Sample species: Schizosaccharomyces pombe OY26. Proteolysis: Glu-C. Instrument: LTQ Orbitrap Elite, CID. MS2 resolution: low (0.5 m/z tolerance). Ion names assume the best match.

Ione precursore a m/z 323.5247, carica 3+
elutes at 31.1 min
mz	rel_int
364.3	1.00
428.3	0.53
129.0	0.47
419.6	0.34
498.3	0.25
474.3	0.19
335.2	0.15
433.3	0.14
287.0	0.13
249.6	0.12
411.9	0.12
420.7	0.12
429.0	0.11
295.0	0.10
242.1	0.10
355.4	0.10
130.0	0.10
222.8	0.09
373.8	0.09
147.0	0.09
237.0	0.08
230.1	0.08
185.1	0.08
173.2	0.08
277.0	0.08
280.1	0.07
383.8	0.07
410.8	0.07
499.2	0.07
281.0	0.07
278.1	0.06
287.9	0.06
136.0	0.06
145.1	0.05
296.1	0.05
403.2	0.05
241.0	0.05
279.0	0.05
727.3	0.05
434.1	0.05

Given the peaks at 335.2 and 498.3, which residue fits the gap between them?
The residue mass of tyrosine (Y) is 163.1, which matches the gap of 163.1.

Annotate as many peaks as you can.
y1 +K at 147.0, y3 +GM at 335.2, y4 +Y at 498.3, y4++ at 249.6, y6 +TK at 727.3, y6++ at 364.3, y7++ +K at 428.3, b2 +LK at 242.1, b7++ at 411.9, y1-H2O at 129.0, y6-H2O++ at 355.4, Imm-Y at 136.0, y4 iso1 at 499.2

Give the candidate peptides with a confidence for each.
LKTKYGMK
P(correct): 0.99

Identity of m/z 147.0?
At m/z 147.0 the ion is y1, which denotes the last residue (K), charge 1+.

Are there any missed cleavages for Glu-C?
Zero missed sites.

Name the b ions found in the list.
b2 and b7.